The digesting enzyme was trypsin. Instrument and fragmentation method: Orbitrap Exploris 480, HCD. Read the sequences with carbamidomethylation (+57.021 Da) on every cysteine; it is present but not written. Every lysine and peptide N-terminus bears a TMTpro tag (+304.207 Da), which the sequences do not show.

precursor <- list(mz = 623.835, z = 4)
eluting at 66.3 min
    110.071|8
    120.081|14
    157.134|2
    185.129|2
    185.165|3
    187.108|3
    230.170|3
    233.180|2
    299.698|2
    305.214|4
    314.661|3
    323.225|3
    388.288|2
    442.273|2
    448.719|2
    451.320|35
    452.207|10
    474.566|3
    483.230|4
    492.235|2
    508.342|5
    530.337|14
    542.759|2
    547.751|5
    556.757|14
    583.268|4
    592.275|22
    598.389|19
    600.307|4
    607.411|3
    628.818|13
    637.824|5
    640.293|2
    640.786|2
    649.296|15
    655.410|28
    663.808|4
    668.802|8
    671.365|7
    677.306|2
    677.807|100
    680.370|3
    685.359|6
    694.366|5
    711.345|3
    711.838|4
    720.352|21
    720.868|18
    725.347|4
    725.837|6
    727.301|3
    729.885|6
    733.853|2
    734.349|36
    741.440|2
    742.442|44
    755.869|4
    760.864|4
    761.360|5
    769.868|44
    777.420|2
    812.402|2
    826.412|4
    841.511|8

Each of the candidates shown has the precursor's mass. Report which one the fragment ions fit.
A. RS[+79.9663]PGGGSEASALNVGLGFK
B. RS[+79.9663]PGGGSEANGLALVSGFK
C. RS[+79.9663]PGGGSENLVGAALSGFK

Option: B; peptide: RS[+79.9663]PGGGSEANGLALVSGFK. b and y ions matched in the spectrum: 9 for A, 16 for B and 9 for C.

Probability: 98%
Ion assignments:
m/z 120.081: immonium F
m/z 157.134: internal LA-CO
m/z 185.129: internal LA
m/z 187.108: internal VS
m/z 299.698: y(2)²⁺
m/z 305.214: cleaved tag
m/z 314.661: b(2)²⁺
m/z 448.719: b(6)²⁺
m/z 451.320: y(1)
m/z 483.230: b(7)-H2O²⁺
m/z 492.235: b(7)²⁺
m/z 530.337: b(2)-H3PO4
m/z 547.751: b(8)-H2O²⁺
m/z 556.757: b(8)²⁺
m/z 583.268: b(9)-H2O²⁺
m/z 592.275: b(9)²⁺
m/z 598.389: y(2)
m/z 628.818: b(11)-H3PO4²⁺
m/z 640.293: b(10)-H2O²⁺
m/z 640.786: b(10)-NH3²⁺
m/z 649.296: b(10)²⁺
m/z 655.410: y(3)
m/z 668.802: b(11)-H2O²⁺
m/z 677.807: b(11)²⁺
m/z 685.359: b(12)-H3PO4²⁺
m/z 725.347: b(12)-H2O²⁺
m/z 725.837: b(12)-NH3²⁺
m/z 734.349: b(12)²⁺
m/z 741.440: b(5)-H3PO4
m/z 742.442: y(4)
m/z 760.864: b(13)-H2O²⁺
m/z 761.360: b(13)-NH3²⁺
m/z 769.868: b(13)²⁺
m/z 777.420: b(14)-H3PO4²⁺
m/z 826.412: b(14)²⁺
m/z 841.511: y(5)